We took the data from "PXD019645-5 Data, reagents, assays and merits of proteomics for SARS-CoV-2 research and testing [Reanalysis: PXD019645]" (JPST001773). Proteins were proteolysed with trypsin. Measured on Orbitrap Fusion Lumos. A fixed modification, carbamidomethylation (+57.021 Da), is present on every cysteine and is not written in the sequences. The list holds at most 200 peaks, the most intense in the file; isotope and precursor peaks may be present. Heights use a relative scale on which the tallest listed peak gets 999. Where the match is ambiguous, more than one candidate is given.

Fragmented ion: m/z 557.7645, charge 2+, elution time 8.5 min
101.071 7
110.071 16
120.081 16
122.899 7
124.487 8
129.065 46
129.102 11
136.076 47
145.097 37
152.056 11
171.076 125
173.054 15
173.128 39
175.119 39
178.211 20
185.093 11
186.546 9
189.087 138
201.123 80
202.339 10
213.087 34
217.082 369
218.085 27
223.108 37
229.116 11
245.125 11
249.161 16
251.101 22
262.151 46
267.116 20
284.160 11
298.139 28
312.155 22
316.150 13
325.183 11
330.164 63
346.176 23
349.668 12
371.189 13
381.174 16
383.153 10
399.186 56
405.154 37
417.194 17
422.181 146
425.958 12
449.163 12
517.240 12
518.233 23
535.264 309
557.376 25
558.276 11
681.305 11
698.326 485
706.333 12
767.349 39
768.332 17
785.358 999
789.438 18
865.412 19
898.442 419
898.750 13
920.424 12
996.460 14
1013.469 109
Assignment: TDLSYLCSR, probability 99%
Chemical formula: C46H75N13O17S; Monoisotopic mass: 1113.5125 Da; Mass error: +1.8 ppm; Explained intensity: 85%; Neutral mass: 1113.514 Da
Peak assignments:
m/z 785.358: y6
m/z 698.326: y5
m/z 898.442: y7
m/z 217.082: b2
m/z 535.264: y4
m/z 422.181: y3
m/z 189.087: a2
m/z 1013.469: y8
m/z 201.123: internal LS
m/z 330.164: b3
m/z 399.186: b4-H2O
m/z 136.076: immonium Y
m/z 262.151: y2
m/z 173.128: internal LS-CO
m/z 767.349: y6-H2O
m/z 175.119: y1
m/z 223.108: internal SY-CO
m/z 405.154: y3-NH3
m/z 298.139: internal DLS-H2O
m/z 218.085: b2 M+1
m/z 518.233: y4-NH3
m/z 312.155: b3-H2O
m/z 251.101: internal SY
m/z 768.332: y6-NH3
m/z 417.194: b4
m/z 316.150: internal DLS
m/z 349.668: y5++
m/z 681.305: y5-NH3
m/z 245.125: y2-NH3
m/z 229.116: internal DL